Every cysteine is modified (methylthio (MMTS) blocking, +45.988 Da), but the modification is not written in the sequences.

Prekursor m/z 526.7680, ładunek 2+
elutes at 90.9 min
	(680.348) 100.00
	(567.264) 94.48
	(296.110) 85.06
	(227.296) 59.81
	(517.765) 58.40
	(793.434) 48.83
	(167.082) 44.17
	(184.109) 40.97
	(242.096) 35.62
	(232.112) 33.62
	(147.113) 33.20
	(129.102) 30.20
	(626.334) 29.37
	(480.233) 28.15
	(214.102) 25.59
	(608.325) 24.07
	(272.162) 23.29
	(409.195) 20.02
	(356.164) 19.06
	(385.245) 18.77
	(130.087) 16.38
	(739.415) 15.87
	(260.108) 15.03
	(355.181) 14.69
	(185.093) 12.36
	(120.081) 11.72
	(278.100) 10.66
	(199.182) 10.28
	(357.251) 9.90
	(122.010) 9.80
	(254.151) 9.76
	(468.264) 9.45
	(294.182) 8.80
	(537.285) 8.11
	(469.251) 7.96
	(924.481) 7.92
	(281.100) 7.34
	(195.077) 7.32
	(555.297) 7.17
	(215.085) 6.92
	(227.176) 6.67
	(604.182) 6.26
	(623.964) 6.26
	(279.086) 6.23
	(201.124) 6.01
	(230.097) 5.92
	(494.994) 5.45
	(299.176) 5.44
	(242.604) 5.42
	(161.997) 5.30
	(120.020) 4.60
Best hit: QMILSALCK - firm
Elemental formula: C44H81N11O12S3
Mass error: -1.3 ppm
Backbone bonds with an ion: 8 of 8
Precursor neutral mass: 1051.521 Da
Residues the ladder does not order: none
Ions assigned: 147.113 y1 | 296.110 y2 | 409.195 y3 | 480.233 y4 | 567.264 y5 | 680.348 y6 | 793.434 y7 | 924.481 y8 | 260.108 b2 | 129.102 y1-H2O | 130.087 y1-NH3 | 278.100 y2-H2O | 279.086 y2-NH3 | 242.096 b2-H2O | 355.181 b3-H2O | 356.164 b3-NH3 | 468.264 b4-H2O | 469.251 b4-NH3 | 555.297 b5-H2O | 626.334 b6-H2O | 739.415 b7-H2O | 232.112 a2 | 517.765 precursor-H2O 2+ | 199.182 internal IL-CO | 201.124 internal LS | 227.176 internal IL | 254.151 internal LSA-H2O | 272.162 internal LSA | 385.245 internal ILSA

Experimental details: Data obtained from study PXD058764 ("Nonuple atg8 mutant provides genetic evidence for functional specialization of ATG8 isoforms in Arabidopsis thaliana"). Species: Arabidopsis thaliana. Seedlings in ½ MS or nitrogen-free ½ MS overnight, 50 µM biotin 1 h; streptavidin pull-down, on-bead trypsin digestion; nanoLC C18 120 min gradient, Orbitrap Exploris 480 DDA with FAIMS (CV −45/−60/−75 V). Digestion: trypsin. Instrument and fragmentation method: Orbitrap Exploris 480, HCD.